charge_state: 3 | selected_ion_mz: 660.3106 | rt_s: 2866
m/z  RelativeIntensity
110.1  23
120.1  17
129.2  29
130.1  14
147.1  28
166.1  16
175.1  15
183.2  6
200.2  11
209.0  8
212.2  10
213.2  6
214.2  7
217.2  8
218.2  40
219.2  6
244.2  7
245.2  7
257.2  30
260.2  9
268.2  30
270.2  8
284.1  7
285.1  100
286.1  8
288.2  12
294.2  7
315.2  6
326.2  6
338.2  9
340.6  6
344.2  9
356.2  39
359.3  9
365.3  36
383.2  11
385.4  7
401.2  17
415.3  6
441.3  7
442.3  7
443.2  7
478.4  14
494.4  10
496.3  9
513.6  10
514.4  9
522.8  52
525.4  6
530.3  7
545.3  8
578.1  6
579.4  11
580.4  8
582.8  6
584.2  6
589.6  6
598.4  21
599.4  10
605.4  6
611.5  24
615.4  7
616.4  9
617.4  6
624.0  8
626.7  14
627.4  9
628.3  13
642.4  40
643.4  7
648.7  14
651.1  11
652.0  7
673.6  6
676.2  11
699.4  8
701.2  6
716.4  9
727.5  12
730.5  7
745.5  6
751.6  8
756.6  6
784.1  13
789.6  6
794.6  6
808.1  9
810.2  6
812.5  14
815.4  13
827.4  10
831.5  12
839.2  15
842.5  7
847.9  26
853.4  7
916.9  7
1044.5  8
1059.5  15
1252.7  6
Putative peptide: FHAGTNVGC(triox)GRDHTLFAK - high, 90%
PTMs: trioxidation on C9
Theoretical neutral mass: 1977.9115 Da
Error: -0.8 ppm
Share of listed intensity explained: 51%
Precursor neutral mass: 1977.910 Da
Residues the ladder does not order: F1-H2, T5-N6
What each peak is:
147.1  y1
218.2  y2
365.3  y3
183.2  y3^2+
478.4  y4
579.4  y5
716.4  y6
831.5  y7
494.4  y8^2+
1044.5  y9
522.8  y9^2+
598.4  y10^2+
1252.7  y11
626.7  y11^2+
676.2  y12^2+
784.1  y14^2+
812.5  y15^2+
847.9  y16^2+
285.1  b2
356.2  b3
628.3  b6
727.5  b7
751.6  b14^2+
808.1  b15^2+
129.2  y1-18
200.2  y2-18
338.2  b3-18
496.3  b5-18
257.2  a2
699.4  y6-17 or a7
110.1  H immonium
120.1  F immonium

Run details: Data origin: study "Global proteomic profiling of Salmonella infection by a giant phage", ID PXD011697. Taxonomy: Salmonella phage SPN3US. Sample conditions: material: cells; medium: M9CA medium with glucose. The proteins were cleaved with trypsin. For these measurements the instrument was Orbitrap Fusion Lumos. Expect fragment mass errors of up to 0.5 m/z.